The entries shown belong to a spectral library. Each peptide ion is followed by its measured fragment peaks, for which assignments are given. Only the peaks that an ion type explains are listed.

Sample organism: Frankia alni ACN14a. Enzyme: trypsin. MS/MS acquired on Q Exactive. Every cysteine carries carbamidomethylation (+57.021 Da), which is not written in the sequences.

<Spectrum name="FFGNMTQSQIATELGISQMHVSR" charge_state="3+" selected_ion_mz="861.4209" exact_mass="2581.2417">
<peakList>
<p m_z="177.103" h="7" ann="int(FG-CO)"/>
<p m_z="205.098" h="7" ann="int(FG)"/>
<p m_z="216.098" h="14" ann="int(QS)"/>
<p m_z="230.114" h="12" ann="int(TQ)"/>
<p m_z="240.134" h="11" ann="int(GIS-H2O)"/>
<p m_z="258.145" h="7" ann="int(GIS)"/>
<p m_z="262.151" h="19" ann="y2"/>
<p m_z="267.149" h="59" ann="a2"/>
<p m_z="295.145" h="21" ann="b2"/>
<p m_z="311.172" h="6" ann="int(SQI-H2O)"/>
<p m_z="319.140" h="9" ann="int(FGN)"/>
<p m_z="329.183" h="11" ann="int(SQI)"/>
<p m_z="361.221" h="12" ann="y3"/>
<p m_z="422.708" h="8" ann="y7(2+)"/>
<p m_z="466.209" h="8" ann="b4"/>
<p m_z="498.279" h="25" ann="y4"/>
<p m_z="564.303" h="8" ann="y10(2+)"/>
<p m_z="597.247" h="9" ann="b5"/>
<p m_z="629.323" h="22" ann="y5"/>
<p m_z="757.380" h="17" ann="y6"/>
<p m_z="827.380" h="6" ann="y7-NH3"/>
<p m_z="844.410" h="76" ann="y7"/>
<p m_z="878.955" h="8" ann="y16(2+)"/>
<p m_z="934.474" h="7" ann="y17-NH3(2+)"/>
<p m_z="957.491" h="20" ann="y8"/>
<p m_z="997.490" h="6" ann="y9-NH3"/>
<p m_z="1014.517" h="100" ann="y9"/>
<p m_z="1024.420" h="6" ann="b9-NH3"/>
<p m_z="1041.442" h="10" ann="b9"/>
<p m_z="1127.600" h="43" ann="y10"/>
<p m_z="1144.567" h="10" ann="y21(2+)"/>
<p m_z="1256.641" h="25" ann="y11"/>
<p m_z="1357.694" h="40" ann="y12"/>
<p m_z="1410.714" h="6" ann="y13-H2O"/>
<p m_z="1428.729" h="52" ann="y13"/>
<p m_z="1541.811" h="17" ann="y14"/>
<p m_z="1756.893" h="8" ann="y16"/>
</peakList>
</Spectrum>
Est. probability: 99%

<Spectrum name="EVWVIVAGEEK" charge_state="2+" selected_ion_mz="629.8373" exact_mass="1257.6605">
<peakList>
<p m_z="102.055" h="4" ann="a1"/>
<p m_z="129.102" h="8" ann="y1-H2O"/>
<p m_z="147.113" h="6" ann="y1"/>
<p m_z="159.092" h="100" ann="W immonium"/>
<p m_z="171.113" h="4" ann="int(VA)"/>
<p m_z="185.165" h="6" ann="int(VI-CO)"/>
<p m_z="187.071" h="3" ann="int(GE)"/>
<p m_z="201.123" h="63" ann="a2"/>
<p m_z="211.108" h="9" ann="b2-H2O"/>
<p m_z="213.160" h="9" ann="int(VI)"/>
<p m_z="229.118" h="17" ann="b2"/>
<p m_z="258.108" h="4" ann="int(AGE)"/>
<p m_z="258.162" h="30" ann="int(VW-CO)"/>
<p m_z="276.156" h="12" ann="y2"/>
<p m_z="286.156" h="20" ann="int(VW)"/>
<p m_z="357.176" h="6" ann="int(VAGE)"/>
<p m_z="397.187" h="31" ann="b3-H2O"/>
<p m_z="399.239" h="5" ann="int(WVI)"/>
<p m_z="415.197" h="23" ann="b3"/>
<p m_z="462.220" h="26" ann="y4"/>
<p m_z="496.255" h="11" ann="b4-H2O"/>
<p m_z="507.270" h="7" ann="y9-NH3(2+)"/>
<p m_z="514.267" h="9" ann="b4"/>
<p m_z="533.256" h="40" ann="y5"/>
<p m_z="632.325" h="49" ann="y6"/>
<p m_z="745.409" h="79" ann="y7"/>
<p m_z="1030.557" h="25" ann="y9"/>
</peakList>
</Spectrum>
Est. probability: 99%

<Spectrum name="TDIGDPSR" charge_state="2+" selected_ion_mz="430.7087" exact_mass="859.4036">
<peakList>
<p m_z="70.066" h="15" ann="P immonium"/>
<p m_z="74.061" h="16" ann="a1"/>
<p m_z="86.097" h="100" ann="L/I immonium"/>
<p m_z="88.040" h="6" ann="D immonium"/>
<p m_z="112.087" h="7" ann="R-NH3 immonium"/>
<p m_z="158.093" h="21" ann="y1-NH3"/>
<p m_z="175.119" h="53" ann="y1"/>
<p m_z="189.087" h="23" ann="a2"/>
<p m_z="217.082" h="38" ann="b2"/>
<p m_z="359.204" h="78" ann="y3"/>
<p m_z="474.233" h="6" ann="y4"/>
<p m_z="531.252" h="34" ann="y5"/>
<p m_z="644.336" h="16" ann="y6"/>
</peakList>
</Spectrum>
Est. probability: 99%

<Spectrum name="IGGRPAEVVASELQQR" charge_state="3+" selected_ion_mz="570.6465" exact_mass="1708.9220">
<peakList>
<p m_z="143.118" h="10" ann="a2"/>
<p m_z="159.076" h="5" ann="int(AS)"/>
<p m_z="169.097" h="5" ann="int(PA)"/>
<p m_z="171.113" h="9" ann="b2"/>
<p m_z="171.149" h="6" ann="int(VV-CO)"/>
<p m_z="175.119" h="38" ann="y1"/>
<p m_z="189.086" h="4" ann="int(SE-CO)"/>
<p m_z="199.071" h="4" ann="int(SE-H2O)"/>
<p m_z="199.144" h="4" ann="int(VV)"/>
<p m_z="217.080" h="6" ann="int(SE)"/>
<p m_z="286.151" h="7" ann="y2-NH3"/>
<p m_z="303.177" h="15" ann="y2"/>
<p m_z="341.187" h="11" ann="b7(2+)"/>
<p m_z="384.234" h="4" ann="b4"/>
<p m_z="390.721" h="20" ann="b8(2+)"/>
<p m_z="414.209" h="6" ann="y3-NH3"/>
<p m_z="431.236" h="29" ann="y3"/>
<p m_z="440.256" h="6" ann="b9(2+)"/>
<p m_z="544.320" h="48" ann="y4"/>
<p m_z="552.324" h="5" ann="b6"/>
<p m_z="653.373" h="5" ann="a7"/>
<p m_z="673.361" h="24" ann="y5"/>
<p m_z="681.369" h="74" ann="b7"/>
<p m_z="742.383" h="7" ann="y6-H2O"/>
<p m_z="752.443" h="19" ann="a8"/>
<p m_z="760.395" h="82" ann="y6"/>
<p m_z="780.436" h="100" ann="b8"/>
<p m_z="789.923" h="5" ann="y15-H2O(2+)"/>
<p m_z="798.927" h="16" ann="y15(2+)"/>
<p m_z="813.428" h="8" ann="y7-H2O"/>
<p m_z="831.432" h="89" ann="y7"/>
<p m_z="851.509" h="17" ann="a9"/>
<p m_z="879.506" h="25" ann="b9"/>
<p m_z="912.489" h="5" ann="y8-H2O"/>
<p m_z="922.546" h="5" ann="a10"/>
<p m_z="930.497" h="14" ann="y8"/>
<p m_z="950.547" h="8" ann="b10"/>
</peakList>
</Spectrum>
Est. probability: 99%

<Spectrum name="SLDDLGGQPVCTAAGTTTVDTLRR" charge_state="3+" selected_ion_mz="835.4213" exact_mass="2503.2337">
<peakList>
<p m_z="173.129" h="33" ann="a2"/>
<p m_z="175.119" h="14" ann="y1"/>
<p m_z="201.124" h="19" ann="b2"/>
<p m_z="229.119" h="4" ann="int(LD)"/>
<p m_z="231.062" h="1" ann="int(DD)"/>
<p m_z="243.110" h="2" ann="int(GGQ)"/>
<p m_z="316.150" h="9" ann="b3"/>
<p m_z="344.146" h="4" ann="int(LDD)"/>
<p m_z="413.166" h="9" ann="b4-H2O"/>
<p m_z="431.177" h="19" ann="b4"/>
<p m_z="516.265" h="7" ann="a5"/>
<p m_z="526.249" h="4" ann="b5-H2O"/>
<p m_z="544.259" h="5" ann="b5"/>
<p m_z="545.352" h="15" ann="y4"/>
<p m_z="583.271" h="2" ann="b6-H2O"/>
<p m_z="681.870" h="3" ann="y13(2+)"/>
<p m_z="761.886" h="8" ann="y14(2+)"/>
<p m_z="768.352" h="1" ann="b8-H2O"/>
<p m_z="786.370" h="4" ann="b8"/>
<p m_z="811.418" h="2" ann="y15(2+)"/>
<p m_z="850.940" h="3" ann="y16-H2O(2+)"/>
<p m_z="851.439" h="7" ann="y16-NH3(2+)"/>
<p m_z="859.947" h="100" ann="y16(2+)"/>
<p m_z="915.463" h="7" ann="y17-NH3(2+)"/>
<p m_z="923.978" h="5" ann="y17(2+)"/>
<p m_z="943.980" h="1" ann="y18-NH3(2+)"/>
<p m_z="952.487" h="26" ann="y18(2+)"/>
<p m_z="971.984" h="2" ann="y19-H2O(2+)"/>
<p m_z="972.490" h="7" ann="y19-NH3(2+)"/>
<p m_z="980.999" h="87" ann="y19(2+)"/>
<p m_z="1029.026" h="3" ann="y20-NH3(2+)"/>
<p m_z="1037.540" h="15" ann="y20(2+)"/>
<p m_z="1095.060" h="10" ann="y21(2+)"/>
<p m_z="1144.060" h="3" ann="y22-NH3(2+)"/>
<p m_z="1152.573" h="15" ann="y22(2+)"/>
<p m_z="1173.619" h="2" ann="y11-NH3"/>
</peakList>
</Spectrum>
Est. probability: 99%